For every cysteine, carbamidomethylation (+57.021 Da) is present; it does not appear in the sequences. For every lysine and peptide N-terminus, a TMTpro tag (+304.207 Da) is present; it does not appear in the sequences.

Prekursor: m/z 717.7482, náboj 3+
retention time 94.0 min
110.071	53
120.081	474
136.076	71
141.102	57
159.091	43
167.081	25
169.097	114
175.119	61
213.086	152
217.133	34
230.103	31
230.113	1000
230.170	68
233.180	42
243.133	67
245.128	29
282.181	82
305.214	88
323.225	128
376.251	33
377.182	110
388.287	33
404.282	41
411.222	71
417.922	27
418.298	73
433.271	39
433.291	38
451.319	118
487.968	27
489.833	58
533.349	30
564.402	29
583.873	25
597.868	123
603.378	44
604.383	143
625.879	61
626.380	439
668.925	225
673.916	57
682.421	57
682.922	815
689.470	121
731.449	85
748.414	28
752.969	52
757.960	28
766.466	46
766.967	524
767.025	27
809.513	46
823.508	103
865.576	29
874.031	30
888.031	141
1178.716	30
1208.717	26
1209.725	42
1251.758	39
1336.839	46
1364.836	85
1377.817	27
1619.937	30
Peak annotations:
230.113,y2
377.182,y3
433.271,b1
865.576,b2
433.291,b2²⁺
489.833,b3²⁺
533.349,b4²⁺
597.868,b5²⁺
1251.758,b6
626.380,b6²⁺
1364.836,b7
682.922,b7²⁺
731.449,b8²⁺
766.967,b9²⁺
823.508,b10²⁺
888.031,b11²⁺
213.086,y2-NH3
673.916,b7-H2O²⁺
757.960,b9-H2O²⁺
1336.839,a7
141.102,int. PA-CO
169.097,int. PA
217.133,int. FP-CO
243.133,int. LE
245.128,int. FP
282.181,int. LPA
411.222,int. PALE
120.081,imm(F)
305.214,intact tag
Plausible peptides:
- QKISEGLPALEFPN, confident
Elemental formula: C86[13C]14H161N19[15N]4O28
Calculated monoisotopic mass: 2150.2233 Da
Error: -0.2 ppm
Matched intensity: 72%
Cleavages seen: 12 of 13
Protein: Complement component C9 (C9, P02748)
Residues: 544-557
Organism: Homo sapiens
Measured neutral mass: 2150.223 Da
Specificity: one end was not made by the enzyme

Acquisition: In terms of species, the sample is from Homo sapiens. Cleavage enzyme: trypsin. Peptides were fragmented with HCD and the spectra were recorded on Orbitrap Exploris 480.